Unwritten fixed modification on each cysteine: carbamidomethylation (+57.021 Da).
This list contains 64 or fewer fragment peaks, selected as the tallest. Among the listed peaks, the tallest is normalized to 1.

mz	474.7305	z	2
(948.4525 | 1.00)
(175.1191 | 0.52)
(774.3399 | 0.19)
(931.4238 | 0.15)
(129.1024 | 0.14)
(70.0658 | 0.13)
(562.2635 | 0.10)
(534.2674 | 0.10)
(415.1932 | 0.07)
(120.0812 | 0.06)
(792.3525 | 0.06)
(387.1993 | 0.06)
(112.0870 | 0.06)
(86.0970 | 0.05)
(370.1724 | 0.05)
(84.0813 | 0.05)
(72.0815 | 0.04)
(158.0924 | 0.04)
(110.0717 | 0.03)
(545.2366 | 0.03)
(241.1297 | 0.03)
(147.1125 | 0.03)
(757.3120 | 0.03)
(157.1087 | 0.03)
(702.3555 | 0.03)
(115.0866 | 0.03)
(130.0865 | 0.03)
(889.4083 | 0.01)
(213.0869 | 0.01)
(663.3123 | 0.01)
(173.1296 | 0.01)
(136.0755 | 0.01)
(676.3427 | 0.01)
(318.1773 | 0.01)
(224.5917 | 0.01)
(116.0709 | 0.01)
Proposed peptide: REEFPDR
Reliability: 99%
Modifications: none
Chemical formula: C40H61N13O14
Calculated monoisotopic mass: 947.4461 Da
Precursor mass error: +0.4 ppm
Cleavages seen: 5 of 6
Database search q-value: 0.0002
Precursor neutral mass: 947.446 Da
Termini: one end was not made by the enzyme
Stretches of unproven order: P5-D6
Peaks accounted for:
175.1191,y1+
387.1993,y3+
534.2674,y4+
663.3123,y5+
792.3525,y6+
415.1932,b3+
562.2635,b4+
774.3399,b6+
157.1087,y1-H2O+
158.0924,y1-NH3+
370.1724,y3-NH3+
545.2366,b4-NH3+
757.3120,b6-NH3+
948.4525,prec+
213.0869,int. PD
70.0658,imm(P)
112.0870,imm(R-NH3)
120.0812,imm(F)

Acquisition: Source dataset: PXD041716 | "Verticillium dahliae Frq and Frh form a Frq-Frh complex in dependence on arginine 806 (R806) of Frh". The sample analysed here came from Verticillium dahliae JR2. Conditions of this sample: strain: JR2; material: mycelium; medium: simulated xylem medium; time: 2 days; extract: GFP pull-down eluate. Cleavage enzyme: trypsin. These spectra were measured on Q Exactive HF. Fragment m/z values are singly charged equivalents where a charge could be assigned, and as recorded otherwise.